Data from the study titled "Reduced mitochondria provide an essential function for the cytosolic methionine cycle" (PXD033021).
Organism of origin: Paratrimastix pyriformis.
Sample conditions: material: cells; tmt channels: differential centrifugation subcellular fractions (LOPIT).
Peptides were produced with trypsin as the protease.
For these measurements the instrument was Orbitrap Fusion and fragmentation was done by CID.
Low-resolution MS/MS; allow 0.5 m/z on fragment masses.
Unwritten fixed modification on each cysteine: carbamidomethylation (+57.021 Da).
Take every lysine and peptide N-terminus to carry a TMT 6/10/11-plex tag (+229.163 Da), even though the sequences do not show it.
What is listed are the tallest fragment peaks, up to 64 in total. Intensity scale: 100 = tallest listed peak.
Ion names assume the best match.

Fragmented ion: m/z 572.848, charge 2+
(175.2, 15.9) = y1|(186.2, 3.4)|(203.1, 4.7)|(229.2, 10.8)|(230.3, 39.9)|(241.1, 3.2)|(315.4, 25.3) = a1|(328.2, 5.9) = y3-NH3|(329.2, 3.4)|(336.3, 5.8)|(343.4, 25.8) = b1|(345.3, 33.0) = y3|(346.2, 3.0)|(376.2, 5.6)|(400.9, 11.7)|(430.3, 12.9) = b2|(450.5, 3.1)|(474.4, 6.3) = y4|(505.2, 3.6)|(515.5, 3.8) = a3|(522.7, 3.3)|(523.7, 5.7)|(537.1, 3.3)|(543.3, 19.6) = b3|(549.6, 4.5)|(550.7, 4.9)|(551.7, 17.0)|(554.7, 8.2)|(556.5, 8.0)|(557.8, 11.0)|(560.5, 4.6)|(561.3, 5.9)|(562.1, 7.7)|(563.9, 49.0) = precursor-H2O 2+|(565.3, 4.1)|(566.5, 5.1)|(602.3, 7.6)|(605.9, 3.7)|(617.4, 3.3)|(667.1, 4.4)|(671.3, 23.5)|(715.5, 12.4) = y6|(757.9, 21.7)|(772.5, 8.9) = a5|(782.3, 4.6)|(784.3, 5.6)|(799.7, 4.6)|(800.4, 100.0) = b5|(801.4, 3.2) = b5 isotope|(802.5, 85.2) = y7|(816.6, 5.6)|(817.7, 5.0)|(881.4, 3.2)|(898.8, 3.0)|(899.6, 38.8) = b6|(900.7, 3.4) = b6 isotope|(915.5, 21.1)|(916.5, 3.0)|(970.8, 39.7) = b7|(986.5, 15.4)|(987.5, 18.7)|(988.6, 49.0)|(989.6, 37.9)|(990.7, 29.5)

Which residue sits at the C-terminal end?
It is arginine (R).

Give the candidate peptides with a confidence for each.
ISLQEVAR (prob. 99%)

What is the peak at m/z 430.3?
The peak at m/z 430.3 is assigned to b2, which represents the first 2 residues (IS), charge 1+.

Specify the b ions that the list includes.
b1, b2, b3, b5, b6 and b7.

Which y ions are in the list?
y1, y3, y4, y6 and y7.